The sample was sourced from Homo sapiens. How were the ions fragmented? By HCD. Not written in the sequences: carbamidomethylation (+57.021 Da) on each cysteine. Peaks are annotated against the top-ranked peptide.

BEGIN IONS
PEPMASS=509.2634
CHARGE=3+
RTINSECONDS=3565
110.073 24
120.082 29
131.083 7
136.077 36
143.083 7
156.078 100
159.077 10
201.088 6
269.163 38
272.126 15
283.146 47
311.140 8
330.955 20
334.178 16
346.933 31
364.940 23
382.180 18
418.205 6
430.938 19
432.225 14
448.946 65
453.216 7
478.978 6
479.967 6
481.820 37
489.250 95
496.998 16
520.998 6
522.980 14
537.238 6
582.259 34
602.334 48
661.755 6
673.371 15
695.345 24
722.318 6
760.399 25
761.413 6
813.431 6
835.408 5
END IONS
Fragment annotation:
156.078 → y1 +H
269.163 → y2 +L
432.225 → y3 +Y
489.250 → y4 +G
602.334 → y5 +L
673.371 → y6 +A
760.399 → y7 +S
311.140 → b2 +FY
382.180 → b3 +A
453.216 → b4 +A
582.259 → b5 +E
695.345 → b6 +I
813.431 → y8-H2O
835.408 → b8-H2O
283.146 → a2
131.083 → int(AS-CO)
143.083 → int(AA)
159.077 → int(AS)
201.088 → int(AE)
272.126 → int(AAE)
334.178 → int(LGY)
110.073 → immonium H
120.082 → immonium F
136.077 → immonium Y
Likeliest peptide: FYAAEIASALGYLH
Estimated probability: 99%
PTMs: none; Monoisotopic mass: 1524.7613 Da; Mass error: +4.6 ppm; Share of listed intensity explained: 70%; Backbone bonds with an ion: 12 of 13; Residues whose order the peaks leave open: F1-Y2